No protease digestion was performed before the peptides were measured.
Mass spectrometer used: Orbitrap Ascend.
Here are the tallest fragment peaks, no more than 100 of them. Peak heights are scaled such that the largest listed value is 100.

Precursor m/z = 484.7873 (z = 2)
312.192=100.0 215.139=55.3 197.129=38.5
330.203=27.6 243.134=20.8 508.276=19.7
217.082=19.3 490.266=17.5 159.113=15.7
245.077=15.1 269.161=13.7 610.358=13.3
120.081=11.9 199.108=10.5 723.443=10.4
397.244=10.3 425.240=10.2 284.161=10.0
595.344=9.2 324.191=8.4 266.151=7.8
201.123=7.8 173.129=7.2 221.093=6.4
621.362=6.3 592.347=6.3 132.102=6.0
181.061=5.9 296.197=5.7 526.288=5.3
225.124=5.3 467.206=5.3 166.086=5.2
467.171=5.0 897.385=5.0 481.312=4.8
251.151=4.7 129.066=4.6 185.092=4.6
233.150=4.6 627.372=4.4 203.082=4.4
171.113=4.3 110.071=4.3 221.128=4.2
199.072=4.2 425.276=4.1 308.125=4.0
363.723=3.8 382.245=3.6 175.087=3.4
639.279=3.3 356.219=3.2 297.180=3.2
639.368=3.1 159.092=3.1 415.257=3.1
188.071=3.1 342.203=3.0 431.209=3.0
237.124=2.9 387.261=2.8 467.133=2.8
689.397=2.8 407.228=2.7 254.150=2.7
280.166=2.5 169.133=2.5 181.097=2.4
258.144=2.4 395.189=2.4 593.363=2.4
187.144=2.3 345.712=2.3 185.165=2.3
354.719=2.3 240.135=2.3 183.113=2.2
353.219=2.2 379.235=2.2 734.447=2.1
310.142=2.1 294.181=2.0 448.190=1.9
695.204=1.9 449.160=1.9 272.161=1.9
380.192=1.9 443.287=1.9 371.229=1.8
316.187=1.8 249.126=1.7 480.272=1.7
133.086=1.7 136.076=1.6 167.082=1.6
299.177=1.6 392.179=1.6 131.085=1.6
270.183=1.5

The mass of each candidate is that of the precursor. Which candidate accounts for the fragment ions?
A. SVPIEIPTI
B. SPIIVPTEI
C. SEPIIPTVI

SVPIEIPTI, listed as A. Per candidate, the matched b and y ions number 8 for A, 2 for B and 2 for C.

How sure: 95%
Fragment matches: 132.102: y(1)+ +I, 233.150: y(2)+ +T, 330.203: y(3)+ +P, 443.287: y(4)+ +I, 284.161: b(3)+ +SVP, 397.244: b(4)+ +I, 526.288: b(5)+ +E, 639.368: b(6)+ +I, 215.139: y(2)-H2O+, 312.192: y(3)-H2O+, 425.276: y(4)-H2O+, 266.151: b(3)-H2O+, 379.235: b(4)-H2O+, 508.276: b(5)-H2O+, 621.362: b(6)-H2O+, 159.113: a(2)+, 356.219: internal-IEI
Probable second peptide in the scan: DELEVIHL, charge 2, m/z 484.26; its peaks: 245.077: b(2)+, 269.161: y(2)+, 382.245: y(3)+, 481.312: y(4)+, 610.358: y(5)+, 723.443: y(6)+